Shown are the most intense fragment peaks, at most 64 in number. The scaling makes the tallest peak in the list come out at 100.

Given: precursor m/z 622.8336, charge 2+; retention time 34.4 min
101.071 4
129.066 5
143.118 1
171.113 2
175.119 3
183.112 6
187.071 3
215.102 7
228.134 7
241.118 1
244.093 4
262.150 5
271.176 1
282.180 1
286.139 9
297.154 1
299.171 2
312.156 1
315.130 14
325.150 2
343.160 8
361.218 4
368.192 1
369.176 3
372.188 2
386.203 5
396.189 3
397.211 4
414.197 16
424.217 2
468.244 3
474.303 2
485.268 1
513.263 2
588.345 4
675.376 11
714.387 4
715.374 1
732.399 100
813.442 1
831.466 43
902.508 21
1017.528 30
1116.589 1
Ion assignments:
  175.119 y1+ +R
  262.150 y2+ +S
  361.218 y3+ +V
  474.303 y4+ +I
  588.345 y5+ +N
  675.376 y6+ +S
  732.399 y7+ +G
  831.466 y8+ +V
  902.508 y9+ +A
  1017.528 y10+ +D
  1116.589 y11+ +V
  129.066 b2+ +GA
  228.134 b3+ +V
  343.160 b4+ +D
  414.197 b5+ +A
  513.263 b6+ +V
  714.387 y7-H2O+
  715.374 y7-NH3+
  325.150 b4-H2O+
  396.189 b5-H2O+
  101.071 a2+
  386.203 a5+
  485.268 a6+
  143.118 internal AV-CO
  171.113 internal AV
  187.071 internal DA
  215.102 internal VD
  286.139 internal AVD
  372.188 internal GSNI
Shortlist:
#1 GAVDAVGSNIVSR - 0.99
Mods: none
Formula: C51H89N17O19
Theoretical neutral mass: 1243.6521 Da
Precursor error: +0.5 ppm
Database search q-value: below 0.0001
Protein's organism: Sordaria macrospora
Neutral mass: 1243.653 Da
Order taken from the database: G1-A2

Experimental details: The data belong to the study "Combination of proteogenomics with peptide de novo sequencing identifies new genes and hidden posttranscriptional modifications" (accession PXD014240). Biological source: Sordaria macrospora. The sample: strain: R19027 (wild type); genotype: wild type; genome: PRJNA391581; material: mycelium; time: 7 days; medium: BMM liquid medium; method: trypsin digestion, pH 8. Digestion: trypsin.